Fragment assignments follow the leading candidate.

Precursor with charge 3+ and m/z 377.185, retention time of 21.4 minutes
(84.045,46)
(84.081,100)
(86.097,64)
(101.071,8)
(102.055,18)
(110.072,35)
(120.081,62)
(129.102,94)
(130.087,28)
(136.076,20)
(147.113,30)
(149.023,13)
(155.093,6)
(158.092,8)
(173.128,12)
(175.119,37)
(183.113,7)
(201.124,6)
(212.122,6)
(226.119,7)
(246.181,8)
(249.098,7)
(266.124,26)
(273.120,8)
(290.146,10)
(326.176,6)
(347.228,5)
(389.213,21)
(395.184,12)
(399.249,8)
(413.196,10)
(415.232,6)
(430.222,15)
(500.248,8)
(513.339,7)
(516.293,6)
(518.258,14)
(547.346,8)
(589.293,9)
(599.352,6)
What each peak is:
120.081	imm(F)
84.045	imm(E-H2O)
175.119	y1
110.072	imm(H)
266.124	b2
389.213	y3
102.055	imm(E)
518.258	y4
395.184	b3-H2O
413.196	b3
290.146	y2
589.293	y5
273.120	y2-NH3
101.071	imm(Q)
158.092	y1-NH3
500.248	y4-H2O
249.098	b2-NH3
Peptide call: HQFQAEVDR, probability 0.99
Mods: none; Monoisotopic mass: 1128.5312 Da; Backbone bonds with an ion: 7 of 8; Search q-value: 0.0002; Protein: Histidine kinase/HSP90-like ATPase domain-containing protein (DPMN_005153, A0A9D4MS56); Neutral mass: 1128.533 Da; Order taken from the database: H1-Q2

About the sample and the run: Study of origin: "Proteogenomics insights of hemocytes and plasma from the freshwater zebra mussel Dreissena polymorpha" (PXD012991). Sample organism: Dreissena polymorpha. Proteins were cut into peptides with trypsin. These spectra were measured on Q Exactive.